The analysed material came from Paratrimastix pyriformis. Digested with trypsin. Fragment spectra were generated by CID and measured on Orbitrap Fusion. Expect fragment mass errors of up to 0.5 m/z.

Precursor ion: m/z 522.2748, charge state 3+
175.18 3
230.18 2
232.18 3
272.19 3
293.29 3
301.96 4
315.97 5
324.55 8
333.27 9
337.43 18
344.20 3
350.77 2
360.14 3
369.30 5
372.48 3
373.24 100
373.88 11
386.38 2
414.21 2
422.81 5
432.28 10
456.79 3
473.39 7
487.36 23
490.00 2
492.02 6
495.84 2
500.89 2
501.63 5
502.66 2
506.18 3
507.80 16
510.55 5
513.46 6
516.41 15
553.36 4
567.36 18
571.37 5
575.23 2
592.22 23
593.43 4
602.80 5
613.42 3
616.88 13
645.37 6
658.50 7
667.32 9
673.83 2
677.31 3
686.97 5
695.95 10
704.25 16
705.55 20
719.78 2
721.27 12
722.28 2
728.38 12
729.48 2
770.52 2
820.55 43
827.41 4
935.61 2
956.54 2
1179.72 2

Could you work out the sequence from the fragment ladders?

Taking the precursor at m/z 522.2748 with its charge of 3+, we get a neutral mass of 1563.803 Da.

In the y series, reading runs from the C-terminus and begins at water plus a proton (19.018):
y1 175.18: +156.16 = R
y2 232.18: +57.00 = G
y3 333.27: +101.09 = T
y4 432.28: +99.01 = V
y5 592.22: +159.94 = C(+57.02)
y6 721.27: +129.05 = E
y7 820.55: +99.28 = V
y? 1179.72: +359.17 = a gap that this step does not resolve
Remaining mass between the last y ion and MH+: 385.09 = R with the terminal +229.16

So far the sequence reads [TMT6plex]-R<359.17>VEC[Carbamidomethyl]VTGR, with masses in place of the unread parts.

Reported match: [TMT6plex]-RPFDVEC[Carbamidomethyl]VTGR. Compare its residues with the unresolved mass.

359.17 Da is PFD, whose residues add up to 359.148.
Whole peptide: calculated 1563.803 Da, measured 1563.803.

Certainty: very strong
Annotated peaks: 175.18 -> y1, 232.18 -> y2, 333.27 -> y3, 373.24 -> b4^2+, 386.38 -> b1, 422.81 -> b5^2+, 432.28 -> y4, 487.36 -> b6^2+, 516.41 -> parent-H2O^3+, 567.36 -> b7^2+, 592.22 -> y5, 613.42 -> b3-NH3, 616.88 -> b8^2+, 667.32 -> b9^2+, 695.95 -> b10^2+, 704.25 -> y6-NH3, 721.27 -> y6, 722.28 -> y6 M+1, 728.38 -> b4-NH3, 729.48 -> b4-NH3 M+1, 820.55 -> y7, 1179.72 -> y10